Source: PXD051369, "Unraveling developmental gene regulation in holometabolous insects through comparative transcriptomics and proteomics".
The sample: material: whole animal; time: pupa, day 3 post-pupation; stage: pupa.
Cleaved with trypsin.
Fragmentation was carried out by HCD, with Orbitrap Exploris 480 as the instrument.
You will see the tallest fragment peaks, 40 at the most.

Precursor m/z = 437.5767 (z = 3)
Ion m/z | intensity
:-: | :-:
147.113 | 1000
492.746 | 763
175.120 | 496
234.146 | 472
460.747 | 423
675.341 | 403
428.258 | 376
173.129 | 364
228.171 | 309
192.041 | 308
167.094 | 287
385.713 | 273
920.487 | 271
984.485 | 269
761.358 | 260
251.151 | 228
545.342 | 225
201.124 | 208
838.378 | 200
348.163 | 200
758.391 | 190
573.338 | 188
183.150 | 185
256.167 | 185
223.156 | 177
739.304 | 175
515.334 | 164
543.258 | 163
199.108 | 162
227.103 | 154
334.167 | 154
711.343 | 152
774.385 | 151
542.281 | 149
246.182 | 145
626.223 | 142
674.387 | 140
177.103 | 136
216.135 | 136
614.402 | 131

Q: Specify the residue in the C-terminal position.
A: Residue: lysine (K).

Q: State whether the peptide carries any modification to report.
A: Yes, oxidation on M7.

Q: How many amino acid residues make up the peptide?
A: The peptide has 11 residues.

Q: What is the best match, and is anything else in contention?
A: VKVPEHM[Oxidation]DLVK [almost certain]

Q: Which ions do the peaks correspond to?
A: y1 at 147.113, b2 at 228.171, y2 at 246.182, y8-CH4SO++ at 460.747, y8++ at 492.746, y9++ at 542.281, int. PEHM[Oxidation]D at 626.223, y6 at 758.391, y8-CH4SO at 920.487, y8 at 984.485

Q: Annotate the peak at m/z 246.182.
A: The ion y2 gives the peak at m/z 246.182; it corresponds to the last 2 residues (VK), charge 1+.

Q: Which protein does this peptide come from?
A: Ribosomal protein S19 (RpS19, Q5UAM3), residues 28 to 38.

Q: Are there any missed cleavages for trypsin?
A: The enzyme failed to cut after K2, giving a count of 1.